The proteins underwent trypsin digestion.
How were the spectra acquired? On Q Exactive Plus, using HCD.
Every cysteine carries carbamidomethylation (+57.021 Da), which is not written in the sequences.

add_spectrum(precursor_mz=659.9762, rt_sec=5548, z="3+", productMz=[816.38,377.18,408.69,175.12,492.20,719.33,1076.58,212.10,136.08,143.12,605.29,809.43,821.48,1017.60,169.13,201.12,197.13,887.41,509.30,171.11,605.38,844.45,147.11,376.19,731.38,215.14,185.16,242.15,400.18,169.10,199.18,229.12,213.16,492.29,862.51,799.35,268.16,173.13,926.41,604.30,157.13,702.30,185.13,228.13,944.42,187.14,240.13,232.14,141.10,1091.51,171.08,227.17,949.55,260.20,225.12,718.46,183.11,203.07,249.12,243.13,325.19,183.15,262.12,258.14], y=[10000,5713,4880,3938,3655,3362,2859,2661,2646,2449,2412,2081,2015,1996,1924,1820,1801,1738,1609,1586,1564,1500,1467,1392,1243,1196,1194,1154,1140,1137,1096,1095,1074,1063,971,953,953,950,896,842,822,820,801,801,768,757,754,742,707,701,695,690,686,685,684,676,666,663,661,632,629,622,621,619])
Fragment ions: y1 +R 175.12, y3 +SN(+0.98) 377.18, y4 +D 492.20, y5 +L 605.29, y6 +N 719.33, y7 +P 816.38, y7^2 408.69, b2 +GL 171.11, b3 +S 258.14, b10 887.41, b11 +G 944.42, b12 +F 1091.51, y6-NH3 702.30, y7-NH3 799.35, y7-NH3^2 400.18, b3-H2O 240.13, b11-H2O 926.41, a2 143.12, AP-CO internal 141.10, AP internal 169.10, LS-CO internal 173.13, LS-H2O internal 183.11, LS internal 201.12, DS internal 203.07, PN internal 212.10, NL internal 228.13, LD internal 229.12, GGF internal 262.12, PNL internal 325.19
Possible identities:
1. GLSTGLGDEGGFAPNLDSN(+0.98)R 98%
Modified residues: deamidation on N19; Molecular formula: C82H128N24O33; Monoisotopic mass: 1976.9076 Da; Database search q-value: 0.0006; Neutral mass: 1976.907 Da; Stretches of unproven order: G1-L2, T4-G10, S18-N19